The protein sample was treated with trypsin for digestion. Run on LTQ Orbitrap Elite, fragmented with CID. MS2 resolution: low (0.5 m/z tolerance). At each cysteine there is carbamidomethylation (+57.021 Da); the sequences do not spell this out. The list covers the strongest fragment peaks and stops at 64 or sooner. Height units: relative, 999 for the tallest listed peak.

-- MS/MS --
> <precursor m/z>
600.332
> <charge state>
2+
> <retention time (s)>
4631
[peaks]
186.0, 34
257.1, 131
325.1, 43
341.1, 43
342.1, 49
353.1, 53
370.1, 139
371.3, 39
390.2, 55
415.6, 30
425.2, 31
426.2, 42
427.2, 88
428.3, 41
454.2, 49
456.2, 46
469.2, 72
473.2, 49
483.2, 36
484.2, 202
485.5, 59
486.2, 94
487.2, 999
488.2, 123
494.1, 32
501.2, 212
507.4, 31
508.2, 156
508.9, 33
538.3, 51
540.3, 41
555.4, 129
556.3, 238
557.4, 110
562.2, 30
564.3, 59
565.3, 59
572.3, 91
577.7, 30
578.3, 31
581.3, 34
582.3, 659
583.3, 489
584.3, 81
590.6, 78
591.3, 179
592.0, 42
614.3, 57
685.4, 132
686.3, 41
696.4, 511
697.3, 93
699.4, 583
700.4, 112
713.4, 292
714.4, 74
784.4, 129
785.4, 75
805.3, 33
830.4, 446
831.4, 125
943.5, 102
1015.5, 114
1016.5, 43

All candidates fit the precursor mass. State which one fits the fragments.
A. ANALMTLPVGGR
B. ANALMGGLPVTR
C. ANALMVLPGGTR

Best fit: C

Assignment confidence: 99%
Peak identities:
186.0 b2
257.1 b3
342.1 a4
353.1 b4-NH3
370.1 b4
371.3 b4 M+1
390.2 y4
469.2 y5-H2O
473.2 a5
483.2 b5-H2O
484.2 b5-NH3
487.2 y5
488.2 y5 M+1
501.2 b5
508.2 y10 2+
572.3 a6
582.3 b6-H2O or y6-H2O
591.3 parent-H2O 2+
685.4 a7
696.4 b7-NH3
697.3 b7-NH3 M+1
699.4 y7
700.4 y7 M+1
713.4 b7
714.4 b7 M+1
830.4 y8
831.4 y8 M+1
943.5 y9